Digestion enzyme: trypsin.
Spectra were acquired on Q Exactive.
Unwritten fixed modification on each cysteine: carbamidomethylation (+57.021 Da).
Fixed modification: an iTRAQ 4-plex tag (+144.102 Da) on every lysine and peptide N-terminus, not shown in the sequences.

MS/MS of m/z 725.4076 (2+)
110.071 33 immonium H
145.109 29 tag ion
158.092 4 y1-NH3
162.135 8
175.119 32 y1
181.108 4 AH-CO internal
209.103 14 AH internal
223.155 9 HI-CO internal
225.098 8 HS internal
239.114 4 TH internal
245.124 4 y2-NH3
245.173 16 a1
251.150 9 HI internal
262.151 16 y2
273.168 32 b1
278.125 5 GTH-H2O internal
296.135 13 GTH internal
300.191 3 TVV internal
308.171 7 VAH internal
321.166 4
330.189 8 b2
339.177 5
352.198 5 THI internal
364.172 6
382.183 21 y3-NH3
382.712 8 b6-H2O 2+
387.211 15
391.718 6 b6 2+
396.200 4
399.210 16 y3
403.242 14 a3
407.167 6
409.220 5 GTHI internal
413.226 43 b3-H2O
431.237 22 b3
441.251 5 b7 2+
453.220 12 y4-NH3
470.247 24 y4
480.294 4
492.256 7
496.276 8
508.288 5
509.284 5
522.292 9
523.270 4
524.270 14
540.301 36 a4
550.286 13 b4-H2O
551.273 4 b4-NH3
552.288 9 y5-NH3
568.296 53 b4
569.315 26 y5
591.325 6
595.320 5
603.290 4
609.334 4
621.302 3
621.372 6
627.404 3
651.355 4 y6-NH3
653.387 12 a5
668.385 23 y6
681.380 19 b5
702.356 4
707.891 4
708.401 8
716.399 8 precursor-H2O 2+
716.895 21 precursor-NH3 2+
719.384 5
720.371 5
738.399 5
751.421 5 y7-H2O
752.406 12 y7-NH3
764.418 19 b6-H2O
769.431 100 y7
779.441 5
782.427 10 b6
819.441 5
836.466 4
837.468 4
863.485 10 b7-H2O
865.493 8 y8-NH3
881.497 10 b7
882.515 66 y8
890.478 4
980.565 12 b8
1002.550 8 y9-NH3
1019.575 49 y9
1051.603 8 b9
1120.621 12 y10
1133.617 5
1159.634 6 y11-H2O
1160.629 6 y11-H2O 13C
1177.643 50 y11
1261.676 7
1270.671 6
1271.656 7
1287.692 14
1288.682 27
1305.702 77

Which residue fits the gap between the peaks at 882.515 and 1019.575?
A residue mass of 137.059, that of histidine (H), matches the observed gap of 137.060.

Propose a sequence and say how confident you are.
- QGTHITVVAHSR (99%)

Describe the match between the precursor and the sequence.
theoretical_mz=725.4058; error=+2.5 ppm.

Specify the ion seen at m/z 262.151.
m/z 262.151 is identified as y2, representing the last 2 residues (SR), charge 1+.